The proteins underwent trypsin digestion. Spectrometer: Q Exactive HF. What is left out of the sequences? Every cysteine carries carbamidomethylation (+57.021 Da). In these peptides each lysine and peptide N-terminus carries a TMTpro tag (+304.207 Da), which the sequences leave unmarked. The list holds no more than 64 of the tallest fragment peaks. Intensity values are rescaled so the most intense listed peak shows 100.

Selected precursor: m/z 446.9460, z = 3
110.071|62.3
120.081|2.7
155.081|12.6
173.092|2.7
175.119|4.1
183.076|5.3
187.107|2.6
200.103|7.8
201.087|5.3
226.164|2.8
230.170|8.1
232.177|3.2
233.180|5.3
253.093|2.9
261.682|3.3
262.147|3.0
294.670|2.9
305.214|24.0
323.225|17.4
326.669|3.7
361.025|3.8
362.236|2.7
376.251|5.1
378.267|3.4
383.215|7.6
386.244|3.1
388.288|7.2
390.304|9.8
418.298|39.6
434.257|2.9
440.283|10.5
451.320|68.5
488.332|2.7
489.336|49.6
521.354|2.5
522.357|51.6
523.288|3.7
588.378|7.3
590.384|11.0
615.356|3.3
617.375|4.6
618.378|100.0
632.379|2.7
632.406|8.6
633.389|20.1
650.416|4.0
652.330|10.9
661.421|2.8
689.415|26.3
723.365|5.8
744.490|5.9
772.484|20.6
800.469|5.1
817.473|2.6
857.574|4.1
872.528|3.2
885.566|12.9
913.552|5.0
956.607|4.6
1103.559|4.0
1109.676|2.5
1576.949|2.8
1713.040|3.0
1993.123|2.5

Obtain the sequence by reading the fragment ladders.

The precursor's neutral mass is 1337.816 Da, given m/z 446.9460 and charge 3+.

y series, C-terminal residue first, counted from water plus a proton (19.018):
y1 451.320: +432.302 = K(+304.21)
y2 522.357: +71.037 = A
y3 650.416: +128.059 = Q
The whole peptide (MH+) lies 688.41 above the last y ion, matching an unread stretch

b ions, from the N-terminus, starting at a proton (1.007):
b1 418.298: +417.291 = L/I with the terminal +304.21
b2 489.336: +71.038 = A
b3 618.378: +129.042 = E
b4 689.415: +71.037 = A
b5 817.473: +128.058 = Q
What remains between the final b ion and the whole peptide (MH+, less water)? 503.34 = tentatively A + K(+304.21), order unknown

The matching peptide is IAEAQAK; 1337.816 Da is its calculated mass. Telling L from I takes more than these masses.

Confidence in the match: near certain, 99%
Ions assigned: 173.092 (int AE-CO) | 183.076 (int AE-H2O) | 200.103 (int AQ) | 201.087 (int AE) | 226.164 (y1(2+)) | 261.682 (y2(2+)) | 305.214 (whole tag) | 390.304 (a1) | 418.298 (b1) | 451.320 (y1) | 489.336 (b2) | 522.357 (y2) | 590.384 (a3) | 618.378 (b3) | 632.406 (y3-H2O) | 633.389 (y3-NH3) | 650.416 (y3) | 661.421 (a4) | 689.415 (b4) | 817.473 (b5)